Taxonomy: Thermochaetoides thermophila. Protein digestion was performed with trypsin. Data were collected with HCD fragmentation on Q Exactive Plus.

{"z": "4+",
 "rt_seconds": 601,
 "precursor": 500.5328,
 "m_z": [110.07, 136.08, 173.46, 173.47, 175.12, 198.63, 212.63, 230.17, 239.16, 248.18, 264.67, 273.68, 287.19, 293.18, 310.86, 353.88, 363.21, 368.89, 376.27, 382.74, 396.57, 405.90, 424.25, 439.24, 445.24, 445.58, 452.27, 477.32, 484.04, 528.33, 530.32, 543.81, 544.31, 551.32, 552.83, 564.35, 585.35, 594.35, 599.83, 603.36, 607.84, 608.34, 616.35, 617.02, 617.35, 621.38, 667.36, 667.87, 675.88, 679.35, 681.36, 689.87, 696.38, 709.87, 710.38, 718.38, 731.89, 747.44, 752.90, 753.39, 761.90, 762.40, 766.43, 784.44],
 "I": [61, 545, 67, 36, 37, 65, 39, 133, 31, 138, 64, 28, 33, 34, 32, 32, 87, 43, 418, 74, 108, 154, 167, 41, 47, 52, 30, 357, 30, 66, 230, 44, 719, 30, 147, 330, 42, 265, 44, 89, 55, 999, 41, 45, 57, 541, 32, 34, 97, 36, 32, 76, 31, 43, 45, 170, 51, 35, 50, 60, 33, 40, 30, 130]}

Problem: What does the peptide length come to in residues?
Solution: It contains 14 residues.

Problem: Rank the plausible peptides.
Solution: (+229.16)-GHLARPPEQYGSTK(+229.16) - high

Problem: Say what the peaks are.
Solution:
ion	m/z
y1	376.27
y2	477.32
y2++	239.16
y3	564.35
y4	621.38
y5	784.44
y10++	696.38
y11++	731.89
b1	287.19
b2	424.25
b2++	212.63
b5++	382.74
b8++	544.31
b8+++	363.21
b9++	608.34
b9+++	405.90
b10++	689.87
b11++	718.38
b12++	761.90
y3-H2O++	273.68
y4-H2O	603.36
y5-H2O	766.43
b5-NH3	747.44
b9-NH3++	599.83
b10-NH3++	681.36
b11-NH3++	709.87
b12-H2O++	752.90
b12-NH3++	753.39
immonium H	110.07
immonium Y	136.08
tag ion	230.17
b11-NH3++ M+1	710.38
b12++ M+1	762.40

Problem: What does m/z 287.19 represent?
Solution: Ion b1 is the peak at m/z 287.19: the first residue (G), charge 1+.

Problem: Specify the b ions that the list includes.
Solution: b1, b2, b5, b8, b9, b10, b11 and b12.

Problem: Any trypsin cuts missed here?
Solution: No, none.